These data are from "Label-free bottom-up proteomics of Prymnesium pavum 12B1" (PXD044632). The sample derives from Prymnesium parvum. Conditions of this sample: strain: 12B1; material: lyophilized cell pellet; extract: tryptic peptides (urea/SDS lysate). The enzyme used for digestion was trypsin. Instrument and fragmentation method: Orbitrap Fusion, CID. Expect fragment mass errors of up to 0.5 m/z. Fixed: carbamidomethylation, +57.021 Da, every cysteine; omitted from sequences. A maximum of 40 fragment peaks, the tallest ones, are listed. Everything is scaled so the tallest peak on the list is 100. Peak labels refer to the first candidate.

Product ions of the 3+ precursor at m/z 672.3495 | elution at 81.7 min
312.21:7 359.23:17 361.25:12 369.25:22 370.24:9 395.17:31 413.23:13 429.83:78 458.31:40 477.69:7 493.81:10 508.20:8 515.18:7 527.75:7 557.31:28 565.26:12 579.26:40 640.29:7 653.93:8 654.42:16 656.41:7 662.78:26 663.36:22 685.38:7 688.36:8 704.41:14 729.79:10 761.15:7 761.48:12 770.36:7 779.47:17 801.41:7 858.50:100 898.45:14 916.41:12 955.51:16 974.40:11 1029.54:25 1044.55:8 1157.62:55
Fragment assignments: y3+ +SPR at 359.23, y4+ +V at 458.31, y6+ +FV at 704.41, y7+ +G at 761.48, y8+ +P at 858.50, y8++ at 429.83, y9++ +Q at 493.81, b7+ at 801.41, b8+ +D at 916.41, b9+ +I at 1029.54, b9++ at 515.18, b10+ +Q at 1157.62, b10++ at 579.26, b12++ +PG at 656.41, b14++ +FV at 779.47, y12-H2O++ at 663.36, b6-H2O+ at 654.42, b8-H2O+ at 898.45, b14-H2O++ at 770.36, b5+ or y5+ at 557.31, y13++ or b13++ at 729.79
What it could be: {"LKDISDEDIQPGFVVSPR": "99%"}
Mods: none; Molecular formula: C89H143N23O30; Calculated mass: 2014.0371 Da; Precursor error: -5.2 ppm; Backbone bonds with an ion: 8 of 17; Protein: Eukaryotic peptide chain release factor GTP-binding subunit (AB1Y20_011655, A0AB34IKF1); Protein positions: 651-668; Protein's organism: Prymnesium parvum; Observed mass: 2014.027 Da; Residues the ladder does not order: L1-E7, F13-V14, S16-R18